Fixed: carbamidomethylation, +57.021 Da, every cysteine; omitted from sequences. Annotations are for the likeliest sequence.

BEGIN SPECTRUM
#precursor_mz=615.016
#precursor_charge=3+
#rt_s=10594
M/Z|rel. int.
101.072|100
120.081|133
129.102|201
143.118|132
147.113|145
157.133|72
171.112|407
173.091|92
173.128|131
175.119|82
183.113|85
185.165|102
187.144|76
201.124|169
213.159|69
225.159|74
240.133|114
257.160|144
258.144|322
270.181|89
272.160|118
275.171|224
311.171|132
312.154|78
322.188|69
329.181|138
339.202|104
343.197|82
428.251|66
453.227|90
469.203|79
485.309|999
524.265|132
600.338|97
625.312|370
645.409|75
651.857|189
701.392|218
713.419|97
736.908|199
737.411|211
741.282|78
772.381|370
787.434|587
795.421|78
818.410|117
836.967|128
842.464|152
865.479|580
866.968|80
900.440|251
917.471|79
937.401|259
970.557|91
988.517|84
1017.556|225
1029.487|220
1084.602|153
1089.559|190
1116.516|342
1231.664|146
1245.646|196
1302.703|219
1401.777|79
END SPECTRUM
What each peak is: 147.113 y1, 275.171 y2, 485.309 y4, 600.338 y5, 713.419 y6, 842.464 y7, 970.557 y8, 1084.602 y9, 1231.664 y10, 1302.703 y11, 651.857 y11²⁺, 1401.777 y12, 701.392 y12²⁺, 736.908 y13²⁺, 787.434 y14²⁺, 836.967 y15²⁺, 865.479 y16²⁺, 171.112 b2, 270.181 b3, 129.102 y1-H2O, 257.160 y2-H2O, 258.144 y2-NH3, 143.118 a2, 173.091 int TA, 173.128 int VT-CO, 183.113 int VT-H2O, 201.124 int VT, 272.160 int VTA, 329.181 int GVTA, 339.202 int PIQ, 343.197 int TAVA, 101.072 Q immonium, 120.081 F immonium, 737.411 y13²⁺ isotope
Peptide matches:
1. IGVTAVAFNKELDPIQK, probability 99%
Elemental formula: C84H139N21O25
Theoretical neutral mass: 1842.0251 Da
Order not shown by the fragments: P14-I15

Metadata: The sample originates from Homo sapiens. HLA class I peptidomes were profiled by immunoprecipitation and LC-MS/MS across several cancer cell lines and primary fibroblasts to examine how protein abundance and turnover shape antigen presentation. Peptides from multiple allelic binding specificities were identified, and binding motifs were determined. Conditions of this sample: strain: HCC1143; material: cells; extract: HLA class I bound peptides (immunoprecipitation); method: Q Exactive. Precursor fragmentation: HCD.